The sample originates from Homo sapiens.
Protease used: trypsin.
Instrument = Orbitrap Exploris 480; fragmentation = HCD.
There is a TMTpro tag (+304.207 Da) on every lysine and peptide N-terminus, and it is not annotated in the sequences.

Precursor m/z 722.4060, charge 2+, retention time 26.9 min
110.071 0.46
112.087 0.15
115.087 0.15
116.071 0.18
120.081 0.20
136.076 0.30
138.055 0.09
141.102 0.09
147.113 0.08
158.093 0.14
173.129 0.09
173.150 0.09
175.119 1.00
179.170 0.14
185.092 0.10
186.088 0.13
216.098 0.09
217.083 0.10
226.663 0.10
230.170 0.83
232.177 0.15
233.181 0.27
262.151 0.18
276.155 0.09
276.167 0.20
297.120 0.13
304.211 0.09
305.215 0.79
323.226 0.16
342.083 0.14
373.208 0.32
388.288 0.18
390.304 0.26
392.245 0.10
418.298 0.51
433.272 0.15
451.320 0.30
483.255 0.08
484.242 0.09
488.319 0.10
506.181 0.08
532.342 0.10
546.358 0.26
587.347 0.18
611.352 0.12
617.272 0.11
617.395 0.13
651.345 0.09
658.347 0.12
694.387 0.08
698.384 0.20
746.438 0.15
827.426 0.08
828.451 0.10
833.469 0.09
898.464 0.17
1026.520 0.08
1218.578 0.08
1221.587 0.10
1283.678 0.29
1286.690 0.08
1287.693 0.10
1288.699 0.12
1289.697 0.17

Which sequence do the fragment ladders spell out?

From precursor m/z 722.4060 and charge 2+, the neutral mass comes to 1442.797 Da.

Start at 19.018 (water plus a proton) and follow the y series from the C-terminus:
y1 451.320: +432.302 = K(+304.21)
y3 611.352: +160.032 = a gap, perhaps C + G
y4 698.384: +87.032 = S
y5 827.426: +129.042 = E
y6 898.464: +71.038 = A
y7 1026.520: +128.056 = Q
Remainder from the last y ion to MH+: 417.28 = L/I with the terminal +304.21

Reading from the N-terminal end, the b series starts at a proton (1.007):
b1 418.298: +417.291 = L/I with the terminal +304.21
b2 546.358: +128.060 = Q
b3 617.395: +71.037 = A
b4 746.438: +129.043 = E
b5 833.469: +87.031 = S
From the last b ion up to MH+ less water: 592.33 = an unresolved gap

Partial sequence: LQAES[160.032 Da]K. L stands for leucine or isoleucine, which have the same mass.

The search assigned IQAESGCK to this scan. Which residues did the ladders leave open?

Gap 160.032 -> GC (160.031)
The peptide's calculated mass is 1442.805 Da.

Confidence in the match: 99%
Fragment ions:
y1 451.320
y3 611.352
y4 698.384
y5 827.426
y6 898.464
y7 1026.520
b1 418.298
b2 546.358
b3 617.395
b4 746.438
b5 833.469
a1 390.304
intact tag 305.215